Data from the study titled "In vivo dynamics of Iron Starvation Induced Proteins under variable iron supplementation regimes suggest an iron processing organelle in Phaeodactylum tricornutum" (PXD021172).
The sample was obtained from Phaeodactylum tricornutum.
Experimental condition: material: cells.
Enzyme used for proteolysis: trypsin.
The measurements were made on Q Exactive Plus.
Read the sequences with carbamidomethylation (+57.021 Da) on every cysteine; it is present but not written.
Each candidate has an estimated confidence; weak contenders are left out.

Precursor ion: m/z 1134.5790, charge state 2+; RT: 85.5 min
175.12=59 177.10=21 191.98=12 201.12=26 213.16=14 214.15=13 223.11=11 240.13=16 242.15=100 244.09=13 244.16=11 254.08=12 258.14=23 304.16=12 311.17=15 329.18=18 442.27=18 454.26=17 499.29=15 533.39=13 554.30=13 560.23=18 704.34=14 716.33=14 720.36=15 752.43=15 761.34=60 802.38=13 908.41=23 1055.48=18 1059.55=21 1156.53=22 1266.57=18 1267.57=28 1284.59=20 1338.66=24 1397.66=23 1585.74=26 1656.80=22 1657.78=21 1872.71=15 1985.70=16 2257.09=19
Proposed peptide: LQLSGLASTLQTFFGNDEAQK (0.90); or LQSLGLASTLQTFFGNDEAQK (0.05)
Two adjacent residues could be the other way round.
Theoretical neutral mass: 2267.1434 Da
Cleavages seen: 11 of 20
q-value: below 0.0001
Protein match: AAA+ ATPase domain-containing protein (PTTT1_LOCUS27488, A0A8J9T7K3)
Protein positions: 279-299
Species: Phaeodactylum tricornutum
Observed mass: 2267.143 Da
Annotation for the leading candidate:
761.34 → y7
908.41 → y8
1055.48 → y9
1156.53 → y10
1284.59 → y11
1397.66 → y12
1585.74 → y14
1656.80 → y15
242.15 → b2
442.27 → b4
499.29 → b5
258.14 → y2-NH3
329.18 → y3-NH3
1266.57 → y11-H2O
1267.57 → y11-NH3
752.43 → b8-H2O
214.15 → a2
201.12 → int(LS)